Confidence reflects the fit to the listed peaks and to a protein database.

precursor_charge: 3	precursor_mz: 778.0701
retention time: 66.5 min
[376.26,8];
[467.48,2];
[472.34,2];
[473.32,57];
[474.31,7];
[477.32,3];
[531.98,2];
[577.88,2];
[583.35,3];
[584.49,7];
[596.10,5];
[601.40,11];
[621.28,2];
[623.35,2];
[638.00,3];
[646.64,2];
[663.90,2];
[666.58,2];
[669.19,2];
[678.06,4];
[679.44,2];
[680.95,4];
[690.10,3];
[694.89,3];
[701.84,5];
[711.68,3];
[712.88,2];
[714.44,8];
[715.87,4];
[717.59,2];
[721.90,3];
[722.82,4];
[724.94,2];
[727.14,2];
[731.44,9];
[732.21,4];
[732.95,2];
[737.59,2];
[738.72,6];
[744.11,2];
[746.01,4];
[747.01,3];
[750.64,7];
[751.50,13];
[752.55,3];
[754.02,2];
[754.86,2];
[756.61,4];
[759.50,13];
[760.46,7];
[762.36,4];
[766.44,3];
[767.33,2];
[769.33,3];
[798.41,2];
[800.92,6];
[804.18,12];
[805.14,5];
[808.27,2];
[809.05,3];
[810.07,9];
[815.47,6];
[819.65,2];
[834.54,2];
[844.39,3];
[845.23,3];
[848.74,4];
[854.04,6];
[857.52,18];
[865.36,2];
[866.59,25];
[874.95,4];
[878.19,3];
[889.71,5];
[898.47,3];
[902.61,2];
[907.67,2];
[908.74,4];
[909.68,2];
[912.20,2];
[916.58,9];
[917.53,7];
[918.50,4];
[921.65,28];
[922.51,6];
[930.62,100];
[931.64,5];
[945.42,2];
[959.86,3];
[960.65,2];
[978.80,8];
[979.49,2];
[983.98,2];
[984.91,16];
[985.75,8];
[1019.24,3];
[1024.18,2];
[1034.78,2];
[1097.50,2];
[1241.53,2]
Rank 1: YGM[Oxidation]NPHQTPAQLYTLQPK[TMT6plex] [secure, 99%]
Modifications: oxidation on M3 and a TMT 6/10/11-plex tag on K18
Calculated monoisotopic mass: 2331.1884 Da
Precursor mass error: +0.0 ppm
Share of listed intensity explained: 49%
Backbone bonds with an ion: 9 of 17
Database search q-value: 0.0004
Organism: Homo sapiens
Neutral mass: 2331.188 Da
Residues whose order the peaks leave open: Y1-H6, P9-Q11, L12-Y13
Identified fragments: {"y1": 376.26, "y2": 473.32, "y2 isotope": 474.31, "y3-H2O": 583.35, "y3": 601.40, "y4": 714.44, "b13^2+": 759.50, "y12^2+": 809.05, "b14^2+": 810.07, "y5": 815.47, "b7": 844.39, "b15-H2O^2+": 857.52, "b15^2+": 866.59, "b16-H2O^2+": 921.65, "b16^2+": 930.62, "b8": 945.42, "b11": 1241.53}

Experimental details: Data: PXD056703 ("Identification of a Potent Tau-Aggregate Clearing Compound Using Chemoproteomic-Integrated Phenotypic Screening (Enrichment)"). Organism: Homo sapiens. Experimental condition: strain: SH-SY5Y; material: cell lysate; extract: streptavidin enrichment of probe-labelled proteins. Protein cleavage by trypsin. MS2 spectra: CID, acquired on Orbitrap Fusion Lumos. The fragment scans are low resolution (about ±0.5 m/z).